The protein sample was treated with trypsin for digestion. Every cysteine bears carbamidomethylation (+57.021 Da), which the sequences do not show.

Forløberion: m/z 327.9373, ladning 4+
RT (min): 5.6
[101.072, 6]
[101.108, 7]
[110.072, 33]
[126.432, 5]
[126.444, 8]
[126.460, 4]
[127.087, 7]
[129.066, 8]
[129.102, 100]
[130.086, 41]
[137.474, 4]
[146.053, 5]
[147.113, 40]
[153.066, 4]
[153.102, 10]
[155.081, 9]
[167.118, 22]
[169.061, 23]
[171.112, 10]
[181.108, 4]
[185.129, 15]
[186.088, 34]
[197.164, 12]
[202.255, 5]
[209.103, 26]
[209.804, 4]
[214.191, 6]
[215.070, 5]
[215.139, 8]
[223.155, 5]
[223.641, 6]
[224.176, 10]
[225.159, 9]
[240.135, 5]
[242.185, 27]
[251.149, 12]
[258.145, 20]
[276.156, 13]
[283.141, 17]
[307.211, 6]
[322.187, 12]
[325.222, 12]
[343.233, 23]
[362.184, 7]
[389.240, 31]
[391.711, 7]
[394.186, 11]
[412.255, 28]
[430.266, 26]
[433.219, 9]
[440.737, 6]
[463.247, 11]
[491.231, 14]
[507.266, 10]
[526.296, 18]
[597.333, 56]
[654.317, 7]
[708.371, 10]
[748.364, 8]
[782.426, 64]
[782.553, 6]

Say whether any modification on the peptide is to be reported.
No, none.

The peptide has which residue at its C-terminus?
K, lysine.

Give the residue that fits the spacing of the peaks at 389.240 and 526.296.
The spacing of 137.056 matches histidine (H), whose residue mass is 137.059.

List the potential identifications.
KLTSPGQAHLEK [0.99]

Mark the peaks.
147.113 y1+, 276.156 y2+, 389.240 y3+, 526.296 y4+, 597.333 y5+, 391.711 y7++, 242.185 b2+, 343.233 b3+, 430.266 b4+, 129.102 y1-H2O+, 130.086 y1-NH3+, 258.145 y2-H2O+, 708.371 y6-NH3+, 224.176 b2-H2O+, 225.159 b2-NH3+, 325.222 b3-H2O+, 412.255 b4-H2O+, 101.108 a1+, 214.191 a2+, 127.087 internal-PG-CO, 155.081 internal-PG, 181.108 internal-AH-CO, 186.088 internal-GQ, 209.103 internal-AH, 215.139 internal-LT, 223.155 internal-HL-CO, 251.149 internal-HL, 283.141 internal-PGQ, 322.187 internal-AHL, 394.186 internal-GQAH, 101.072 imm(Q), 110.072 imm(H)

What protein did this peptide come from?
Nucleoside diphosphate kinase (SMACR_04392, A0A8S8ZKY4), residues 165 to 176.

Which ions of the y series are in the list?
y1, y2, y3, y4, y5 and y7.

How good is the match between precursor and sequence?
The calculated value is m/z 327.9372, and the resulting error is +0.3 ppm.

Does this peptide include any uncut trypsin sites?
1 altogether: after K1.